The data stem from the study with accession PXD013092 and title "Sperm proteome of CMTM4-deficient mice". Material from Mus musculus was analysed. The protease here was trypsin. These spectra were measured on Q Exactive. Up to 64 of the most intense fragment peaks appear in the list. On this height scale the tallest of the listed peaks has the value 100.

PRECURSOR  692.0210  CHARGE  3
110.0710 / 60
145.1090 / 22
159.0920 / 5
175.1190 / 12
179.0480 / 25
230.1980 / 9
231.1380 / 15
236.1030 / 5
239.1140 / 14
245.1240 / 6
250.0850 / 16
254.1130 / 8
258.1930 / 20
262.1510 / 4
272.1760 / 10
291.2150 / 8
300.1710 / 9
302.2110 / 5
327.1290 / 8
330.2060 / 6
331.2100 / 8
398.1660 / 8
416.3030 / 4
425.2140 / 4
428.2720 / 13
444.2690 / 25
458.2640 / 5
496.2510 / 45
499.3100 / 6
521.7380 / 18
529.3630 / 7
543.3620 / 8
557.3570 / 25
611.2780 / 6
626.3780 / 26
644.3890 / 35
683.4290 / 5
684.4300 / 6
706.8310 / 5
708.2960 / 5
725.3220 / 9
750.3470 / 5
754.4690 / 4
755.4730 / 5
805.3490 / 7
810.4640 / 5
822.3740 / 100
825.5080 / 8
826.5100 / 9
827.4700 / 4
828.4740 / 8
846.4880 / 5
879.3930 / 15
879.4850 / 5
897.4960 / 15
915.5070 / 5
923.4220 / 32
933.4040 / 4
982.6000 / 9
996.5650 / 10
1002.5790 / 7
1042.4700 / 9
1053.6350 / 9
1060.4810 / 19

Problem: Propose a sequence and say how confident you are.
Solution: (itraq4)-LWISPSSVHTPNDAYSR - secure, 99%

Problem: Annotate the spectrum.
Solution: 822.3740 y7+, 110.0710 imm. H, 496.2510 y4+, 644.3890 b4+, 923.4220 y8+, 626.3780 b4-H2O+, 557.3570 b3+, 444.2690 b2+, 145.1090 tag ion, 258.1930 b1+, 1060.4810 y9+, 521.7380 y9-H2O++, 897.4960 b7-H2O+, 239.1140 internal-HT, 175.1190 y1+, 272.1760 internal-WI-CO, 996.5650 b8-H2O+, 300.1710 internal-WI, 230.1980 a1+, 725.3220 y6+, 1042.4700 y9-H2O+, 828.4740 b6+, 398.1660 internal-PNDA, 327.1290 internal-PND, 529.3630 a3+, 805.3490 y7-NH3+, 611.2780 y5+, 245.1240 y2-NH3+, 915.5070 b7+, 159.0920 imm. W, 750.3470 y14-H2O++, 706.8310 y13-H2O++, 810.4640 b6-H2O+, 708.2960 y6-NH3+, 425.2140 y3+, 262.1510 y2+

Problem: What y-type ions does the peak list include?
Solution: y1, y2, y3, y4, y5, y6, y7, y8 and y9.

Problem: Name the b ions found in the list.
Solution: b1, b2, b3, b4, b6 and b7.